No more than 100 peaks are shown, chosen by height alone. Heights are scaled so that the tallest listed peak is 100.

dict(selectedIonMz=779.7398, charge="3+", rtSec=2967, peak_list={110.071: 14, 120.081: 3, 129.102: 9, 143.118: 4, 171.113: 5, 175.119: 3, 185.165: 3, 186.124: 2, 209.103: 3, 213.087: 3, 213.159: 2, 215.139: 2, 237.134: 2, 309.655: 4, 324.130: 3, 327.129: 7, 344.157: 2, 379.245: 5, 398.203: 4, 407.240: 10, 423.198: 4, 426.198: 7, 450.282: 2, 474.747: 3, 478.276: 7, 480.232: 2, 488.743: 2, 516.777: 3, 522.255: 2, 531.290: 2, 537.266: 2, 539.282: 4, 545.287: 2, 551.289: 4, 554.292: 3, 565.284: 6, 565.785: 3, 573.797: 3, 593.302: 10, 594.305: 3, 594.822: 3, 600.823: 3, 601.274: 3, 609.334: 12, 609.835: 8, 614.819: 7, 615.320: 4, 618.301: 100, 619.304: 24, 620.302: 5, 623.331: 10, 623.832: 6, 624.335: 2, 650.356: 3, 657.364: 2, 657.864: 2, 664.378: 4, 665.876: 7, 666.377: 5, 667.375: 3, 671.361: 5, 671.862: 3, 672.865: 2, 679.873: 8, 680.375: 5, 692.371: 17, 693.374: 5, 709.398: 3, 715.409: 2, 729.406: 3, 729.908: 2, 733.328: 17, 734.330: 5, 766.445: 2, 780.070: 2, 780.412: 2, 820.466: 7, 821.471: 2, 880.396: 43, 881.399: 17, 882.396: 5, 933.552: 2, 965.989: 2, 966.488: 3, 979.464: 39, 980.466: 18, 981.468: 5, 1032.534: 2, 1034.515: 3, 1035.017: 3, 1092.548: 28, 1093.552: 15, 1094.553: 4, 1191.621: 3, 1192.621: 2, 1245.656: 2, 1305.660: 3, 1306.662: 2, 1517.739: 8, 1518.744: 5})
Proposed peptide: GLVHADVKPDNVLVFDPVC[Carbamidomethyl]SR
Assignment confidence: very high
Chemical formula: C103H165N29O31S
Matched intensity: 84%
Cleavages seen: 15 of 20
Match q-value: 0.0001
Protein: Uncharacterized serine/threonine-protein kinase SBK3 (SBK3, P0C264)
Position in protein: 158-178
Residues whose order the peaks leave open: G1-L2, P9-D10, P17-S20
Ions assigned: {"110.07": "imm(H)", "120.08": "imm(F)", "143.12": "a2", "171.11": "b2", "175.12": "y1", "185.17": "internal LV-CO", "209.10": "internal HA", "213.09": "internal PD", "213.16": "internal LV", "237.13": "internal VH", "309.66": "y5²⁺", "324.13": "internal HAD", "327.13": "internal PDN", "379.25": "a4", "407.24": "b4", "423.20": "internal VHAD", "426.20": "internal PDNV", "450.28": "a5", "478.28": "b5", "516.78": "b10²⁺", "539.28": "internal PDNVL", "565.28": "b11-NH3²⁺", "565.79": "b11-NH3²⁺ 13C", "573.80": "b11²⁺", "593.30": "b6", "594.31": "b6 13C", "601.27": "y5-NH3", "614.82": "b12-NH3²⁺", "615.32": "b12-NH3²⁺ 13C", "618.30": "y5", "619.30": "y5 13C", "620.30": "y5 13C2", "623.33": "b12²⁺", "623.83": "b12²⁺ 13C", "624.34": "b12²⁺ 13C2", "664.38": "a7", "671.36": "b13-NH3²⁺", "671.86": "b13-NH3²⁺ 13C", "679.87": "b13²⁺", "680.38": "b13²⁺ 13C", "692.37": "b7", "693.37": "b7 13C", "729.41": "b14²⁺", "729.91": "b14²⁺ 13C", "733.33": "y6", "734.33": "y6 13C", "820.47": "b8", "821.47": "b8 13C", "880.40": "y7", "881.40": "y7 13C", "882.40": "y7 13C2", "965.99": "y17²⁺", "966.49": "y17²⁺ 13C", "979.46": "y8", "980.47": "y8 13C", "981.47": "y8 13C2", "1034.52": "y18²⁺", "1035.02": "y18²⁺ 13C", "1092.55": "y9", "1093.55": "y9 13C", "1094.55": "y9 13C2", "1191.62": "y10", "1192.62": "y10 13C", "1245.66": "b12", "1305.66": "y11", "1306.66": "y11 13C", "1517.74": "y13", "1518.74": "y13 13C"}

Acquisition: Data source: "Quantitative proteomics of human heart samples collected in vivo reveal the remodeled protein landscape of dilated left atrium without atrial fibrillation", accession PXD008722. The biological material was derived from Homo sapiens. Digest: trypsin. Fragment spectra were generated by HCD and measured on Q Exactive.